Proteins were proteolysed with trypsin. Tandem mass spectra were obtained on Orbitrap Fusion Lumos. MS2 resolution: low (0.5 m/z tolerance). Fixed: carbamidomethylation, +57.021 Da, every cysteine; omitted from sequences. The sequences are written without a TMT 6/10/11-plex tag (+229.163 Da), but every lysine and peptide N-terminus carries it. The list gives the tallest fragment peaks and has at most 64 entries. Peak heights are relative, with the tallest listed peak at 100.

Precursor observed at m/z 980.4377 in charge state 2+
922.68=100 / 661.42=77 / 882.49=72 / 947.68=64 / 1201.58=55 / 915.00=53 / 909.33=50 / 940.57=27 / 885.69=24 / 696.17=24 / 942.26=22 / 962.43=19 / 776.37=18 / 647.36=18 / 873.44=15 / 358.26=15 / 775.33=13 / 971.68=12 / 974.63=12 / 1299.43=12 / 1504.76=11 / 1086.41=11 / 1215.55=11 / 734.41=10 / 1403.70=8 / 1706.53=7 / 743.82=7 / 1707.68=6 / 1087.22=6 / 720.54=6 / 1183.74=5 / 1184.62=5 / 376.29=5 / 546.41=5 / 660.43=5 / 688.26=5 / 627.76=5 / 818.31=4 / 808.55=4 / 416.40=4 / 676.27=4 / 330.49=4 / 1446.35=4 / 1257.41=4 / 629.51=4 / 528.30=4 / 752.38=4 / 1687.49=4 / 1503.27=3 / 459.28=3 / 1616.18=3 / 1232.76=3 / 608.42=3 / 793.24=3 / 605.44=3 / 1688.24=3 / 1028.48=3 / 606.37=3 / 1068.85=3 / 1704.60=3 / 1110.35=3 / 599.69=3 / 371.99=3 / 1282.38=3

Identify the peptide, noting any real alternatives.
  QTSDNLS[Phospho]EECQLAR (confident)

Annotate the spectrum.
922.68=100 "?" / 661.42=77 "b4" / 882.49=72 "?" / 947.68=64 "?" / 1201.58=55 "y10-H3PO4" / 915.00=53 "?" / 909.33=50 "?" / 940.57=27 "?" / 885.69=24 "?" / 696.17=24 "?" / 942.26=22 "?" / 962.43=19 "?" / 776.37=18 "y6" / 647.36=18 "y5" / 873.44=15 "?" / 358.26=15 "b1" / 775.33=13 "b5" / 971.68=12 "precursor-H2O++" / 974.63=12 "?" / 1299.43=12 "y10" / 1504.76=11 "y13-H3PO4" / 1086.41=11 "b8-H3PO4" / 1215.55=11 "b9-H3PO4" / 734.41=10 "?" / 1403.70=8 "y12-H3PO4" / 1706.53=7 "?" / 743.82=7 "?" / 1707.68=6 "?" / 1087.22=6 "b8-H3PO4 13C" / 720.54=6 "?" / 1183.74=5 "?" / 1184.62=5 "?" / 376.29=5 "?" / 546.41=5 "b3" / 660.43=5 "?" / 688.26=5 "?" / 627.76=5 "?" / 818.31=4 "?" / 808.55=4 "?" / 416.40=4 "?" / 676.27=4 "?" / 330.49=4 "?" / 1446.35=4 "?" / 1257.41=4 "?" / 629.51=4 "?" / 528.30=4 "b3-H2O" / 752.38=4 "?" / 1687.49=4 "?" / 1503.27=3 "?" / 459.28=3 "b2" / 1616.18=3 "?" / 1232.76=3 "?" / 608.42=3 "?" / 793.24=3 "?" / 605.44=3 "?" / 1688.24=3 "?" / 1028.48=3 "?" / 606.37=3 "?" / 1068.85=3 "?" / 1704.60=3 "?" / 1110.35=3 "?" / 599.69=3 "?" / 371.99=3 "?" / 1282.38=3 "?"

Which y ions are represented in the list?
y5, y6 and y10.

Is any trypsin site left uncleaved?
None present.

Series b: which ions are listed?
b1, b2, b3, b4 and b5.

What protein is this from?
Aftiphilin (AFTPH, Q6ULP2), residues 502 to 515.